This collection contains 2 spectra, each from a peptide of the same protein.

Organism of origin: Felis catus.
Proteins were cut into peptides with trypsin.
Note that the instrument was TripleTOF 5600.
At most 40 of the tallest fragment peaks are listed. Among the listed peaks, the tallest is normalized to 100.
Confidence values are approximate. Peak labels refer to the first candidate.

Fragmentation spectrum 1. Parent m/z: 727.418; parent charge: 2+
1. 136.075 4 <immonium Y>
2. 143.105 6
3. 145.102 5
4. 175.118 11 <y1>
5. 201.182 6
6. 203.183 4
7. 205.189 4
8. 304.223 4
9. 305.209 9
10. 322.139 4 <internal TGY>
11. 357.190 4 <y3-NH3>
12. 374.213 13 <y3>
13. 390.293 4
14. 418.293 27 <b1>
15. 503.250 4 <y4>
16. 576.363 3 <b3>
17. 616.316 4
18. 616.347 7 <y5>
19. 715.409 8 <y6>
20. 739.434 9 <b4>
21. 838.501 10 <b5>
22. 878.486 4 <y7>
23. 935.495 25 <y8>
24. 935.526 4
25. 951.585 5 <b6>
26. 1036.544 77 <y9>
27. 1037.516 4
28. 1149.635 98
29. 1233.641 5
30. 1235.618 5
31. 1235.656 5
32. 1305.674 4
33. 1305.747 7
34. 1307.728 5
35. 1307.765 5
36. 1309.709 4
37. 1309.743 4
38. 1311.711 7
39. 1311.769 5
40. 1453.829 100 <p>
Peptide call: [iTRAQ8plex]-ITGYVIEAQR
Estimated probability: 99%
Alternatives: none close

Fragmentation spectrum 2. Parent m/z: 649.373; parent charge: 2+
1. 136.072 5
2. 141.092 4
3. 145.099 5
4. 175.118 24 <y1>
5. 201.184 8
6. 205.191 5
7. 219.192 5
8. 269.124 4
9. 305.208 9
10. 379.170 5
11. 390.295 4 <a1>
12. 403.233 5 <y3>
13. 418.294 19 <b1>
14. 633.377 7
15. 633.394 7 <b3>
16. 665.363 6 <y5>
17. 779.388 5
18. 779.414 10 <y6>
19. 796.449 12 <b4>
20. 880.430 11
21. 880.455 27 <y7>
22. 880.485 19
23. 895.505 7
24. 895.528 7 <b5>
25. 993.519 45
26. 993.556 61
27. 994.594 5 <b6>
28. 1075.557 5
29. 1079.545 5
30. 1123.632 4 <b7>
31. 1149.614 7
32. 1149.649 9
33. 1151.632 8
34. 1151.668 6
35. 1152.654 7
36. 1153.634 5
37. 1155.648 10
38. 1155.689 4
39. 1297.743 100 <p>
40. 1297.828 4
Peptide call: [iTRAQ8plex]-ITNYVVER
Estimated probability: 99%
Alternatives: none close

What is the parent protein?
Titin (TTN, A0ABI8A553).